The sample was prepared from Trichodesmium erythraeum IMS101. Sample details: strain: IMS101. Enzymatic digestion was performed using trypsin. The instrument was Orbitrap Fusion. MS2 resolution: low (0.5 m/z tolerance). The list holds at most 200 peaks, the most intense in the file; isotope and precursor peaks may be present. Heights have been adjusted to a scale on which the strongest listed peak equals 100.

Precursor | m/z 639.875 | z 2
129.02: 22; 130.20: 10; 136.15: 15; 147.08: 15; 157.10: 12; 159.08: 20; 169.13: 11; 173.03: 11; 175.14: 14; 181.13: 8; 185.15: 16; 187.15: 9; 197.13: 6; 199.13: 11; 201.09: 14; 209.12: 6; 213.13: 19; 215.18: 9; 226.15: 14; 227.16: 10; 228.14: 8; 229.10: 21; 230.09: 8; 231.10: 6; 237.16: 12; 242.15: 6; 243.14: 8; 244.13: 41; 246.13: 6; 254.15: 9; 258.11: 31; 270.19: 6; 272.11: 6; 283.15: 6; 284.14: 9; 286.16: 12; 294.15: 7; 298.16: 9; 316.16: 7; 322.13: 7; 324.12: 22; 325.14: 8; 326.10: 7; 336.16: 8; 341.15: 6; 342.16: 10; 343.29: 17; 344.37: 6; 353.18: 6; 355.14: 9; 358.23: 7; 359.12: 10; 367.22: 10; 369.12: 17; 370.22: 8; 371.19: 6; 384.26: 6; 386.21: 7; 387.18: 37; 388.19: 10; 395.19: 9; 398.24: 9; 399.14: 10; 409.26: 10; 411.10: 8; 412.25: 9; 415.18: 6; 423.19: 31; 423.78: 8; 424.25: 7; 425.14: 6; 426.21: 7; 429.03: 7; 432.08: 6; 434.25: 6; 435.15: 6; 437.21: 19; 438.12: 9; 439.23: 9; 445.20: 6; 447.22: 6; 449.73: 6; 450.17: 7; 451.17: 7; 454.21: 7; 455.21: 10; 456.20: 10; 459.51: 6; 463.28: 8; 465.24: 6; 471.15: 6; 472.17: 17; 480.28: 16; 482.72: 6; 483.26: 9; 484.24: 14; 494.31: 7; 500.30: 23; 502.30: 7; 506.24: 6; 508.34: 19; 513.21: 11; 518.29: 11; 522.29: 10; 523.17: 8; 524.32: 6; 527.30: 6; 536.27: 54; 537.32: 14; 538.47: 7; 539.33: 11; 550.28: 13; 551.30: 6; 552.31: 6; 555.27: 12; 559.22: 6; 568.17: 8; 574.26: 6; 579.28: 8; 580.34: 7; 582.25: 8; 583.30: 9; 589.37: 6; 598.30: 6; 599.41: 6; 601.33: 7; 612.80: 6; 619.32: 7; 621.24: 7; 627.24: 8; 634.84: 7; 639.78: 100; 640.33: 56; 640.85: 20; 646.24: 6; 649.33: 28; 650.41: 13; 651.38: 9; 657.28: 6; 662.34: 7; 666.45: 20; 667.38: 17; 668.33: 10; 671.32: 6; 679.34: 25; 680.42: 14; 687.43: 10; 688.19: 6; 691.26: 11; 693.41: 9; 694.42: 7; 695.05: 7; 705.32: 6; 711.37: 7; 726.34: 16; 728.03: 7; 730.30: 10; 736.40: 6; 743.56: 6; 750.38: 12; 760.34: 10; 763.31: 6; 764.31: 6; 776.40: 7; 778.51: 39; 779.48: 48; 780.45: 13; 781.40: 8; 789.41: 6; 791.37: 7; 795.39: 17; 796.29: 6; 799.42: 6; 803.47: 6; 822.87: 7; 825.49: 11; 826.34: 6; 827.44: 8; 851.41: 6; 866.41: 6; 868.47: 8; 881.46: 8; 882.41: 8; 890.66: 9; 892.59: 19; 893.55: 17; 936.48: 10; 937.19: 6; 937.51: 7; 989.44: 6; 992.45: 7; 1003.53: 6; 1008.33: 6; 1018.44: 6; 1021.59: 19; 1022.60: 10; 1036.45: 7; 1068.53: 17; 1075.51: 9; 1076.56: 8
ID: TGVEIISVHVPK
Certainty: confident
Modifications: none; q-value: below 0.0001; Source protein: Sulfotransferase (Tery_1486, Q115Q0); Organism: Trichodesmium erythraeum; Order taken from the database: T1-G2
Peak identities: 129.02 is y_1-H2O, 147.08 is y_1, 159.08 is b_2, 226.15 is y_2-H2O, 244.13 is y_2, 258.11 is b_3, 343.29 is y_3, 369.12 is b_4-H2O, 387.18 is b_4, 388.19 is b_4 M+1, 480.28 is y_4, 500.30 is b_5, 579.28 is y_5, 666.45 is y_6, 779.48 is y_7, 780.45 is y_7 M+1, 799.42 is b_8, 892.59 is y_8, 936.48 is b_9, 1021.59 is y_9, 1022.60 is y_9 M+1